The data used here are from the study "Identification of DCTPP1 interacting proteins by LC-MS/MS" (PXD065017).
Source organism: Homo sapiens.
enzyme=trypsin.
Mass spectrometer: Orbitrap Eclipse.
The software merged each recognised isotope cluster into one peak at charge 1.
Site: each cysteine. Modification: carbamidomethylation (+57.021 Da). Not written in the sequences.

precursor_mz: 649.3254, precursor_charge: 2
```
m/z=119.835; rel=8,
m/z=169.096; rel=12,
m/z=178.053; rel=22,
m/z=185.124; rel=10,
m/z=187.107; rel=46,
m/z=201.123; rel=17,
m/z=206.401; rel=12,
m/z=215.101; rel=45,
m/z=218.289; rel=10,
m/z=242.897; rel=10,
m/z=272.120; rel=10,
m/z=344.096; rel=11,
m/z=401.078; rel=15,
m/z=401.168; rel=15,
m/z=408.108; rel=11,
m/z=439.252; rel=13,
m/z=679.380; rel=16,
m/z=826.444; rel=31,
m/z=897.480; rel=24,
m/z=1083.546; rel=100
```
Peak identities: 679.380 [y6]; 826.444 [y7]; 897.480 [y8]; 1083.546 [y10]; 215.101 [b2]; 272.120 [b3]; 401.168 [b4]; 187.107 [a2]
Interpretation: [Delta:H(2)C(2)]-STGEAFVQFASK [less likely]